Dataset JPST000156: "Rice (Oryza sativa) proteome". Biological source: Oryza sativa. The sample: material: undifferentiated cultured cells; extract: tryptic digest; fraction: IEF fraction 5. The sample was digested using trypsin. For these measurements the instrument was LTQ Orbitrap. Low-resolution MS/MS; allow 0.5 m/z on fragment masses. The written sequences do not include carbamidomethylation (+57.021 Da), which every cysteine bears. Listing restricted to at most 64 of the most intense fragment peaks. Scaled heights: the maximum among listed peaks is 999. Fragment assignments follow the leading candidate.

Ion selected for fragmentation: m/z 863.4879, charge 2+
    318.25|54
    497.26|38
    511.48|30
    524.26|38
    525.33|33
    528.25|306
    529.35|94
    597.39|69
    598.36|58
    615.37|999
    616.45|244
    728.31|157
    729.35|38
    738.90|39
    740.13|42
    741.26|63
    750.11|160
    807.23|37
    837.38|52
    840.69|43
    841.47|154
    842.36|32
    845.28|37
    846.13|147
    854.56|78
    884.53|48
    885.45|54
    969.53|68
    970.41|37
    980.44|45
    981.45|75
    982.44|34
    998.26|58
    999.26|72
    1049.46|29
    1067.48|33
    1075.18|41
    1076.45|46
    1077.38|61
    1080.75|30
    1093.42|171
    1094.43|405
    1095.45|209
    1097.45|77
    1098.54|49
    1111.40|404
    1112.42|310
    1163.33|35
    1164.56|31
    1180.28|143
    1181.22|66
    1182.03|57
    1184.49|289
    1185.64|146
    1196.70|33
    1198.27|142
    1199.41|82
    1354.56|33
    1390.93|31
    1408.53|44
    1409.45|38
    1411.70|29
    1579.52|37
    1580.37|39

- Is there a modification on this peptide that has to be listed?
  Modifications to report: none.

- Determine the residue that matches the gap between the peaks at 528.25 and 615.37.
  The peaks are 87.12 apart, matching serine (S) with residue mass 87.03.

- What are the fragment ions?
  318.25 [y3]; 528.25 [y5]; 615.37 [y6]; 728.31 [y7]; 841.47 [y8]; 969.53 [y9]; 1097.45 [y10]; 1184.49 [y11]; 1354.56 [y13]; 1411.70 [y14]; 750.11 [y15 2+]; 885.45 [b9]; 998.26 [b10]; 1111.40 [b11]; 1198.27 [b12]; 1408.53 [b14]; 524.26 [b6-H2O]; 740.13 [b8-NH3]; 980.44 [b10-H2O]; 981.45 [b10-NH3]; 1093.42 [b11-H2O]; 1094.43 [b11-NH3]; 1180.28 [b12-H2O]; 854.56 [p-H2O 2+]; 529.35 [y5 isotope]; 616.45 [y6 isotope]; 842.36 [y8 isotope]; 982.44 [b10-NH3 isotope]; 1095.45 [b11-NH3 isotope]; 1098.54 [y10 isotope]; 1112.42 [b11 isotope]; 1181.22 [b12-H2O isotope]; 1185.64 [y11 isotope]; 1199.41 [b12 isotope]; 1409.45 [b14 isotope]

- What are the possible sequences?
  #1 INSGGISQQLISPLGNK | 99%

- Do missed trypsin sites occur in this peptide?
  Missed cleavages: none.

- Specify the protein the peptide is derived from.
  Not1 N-terminal domain, CCR4-Not complex component family protein, expressed (LOC_Os03g44900, Q7XZZ2), residues 446 to 462 (other genes whose proteins hold it: 1).

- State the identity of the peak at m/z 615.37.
  The signal at m/z 615.37 is annotated y6: the last 6 residues (SPLGNK), charge 1+.

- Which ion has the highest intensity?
  It is y6 at m/z 615.37: the last 6 residues (SPLGNK), charge 1+.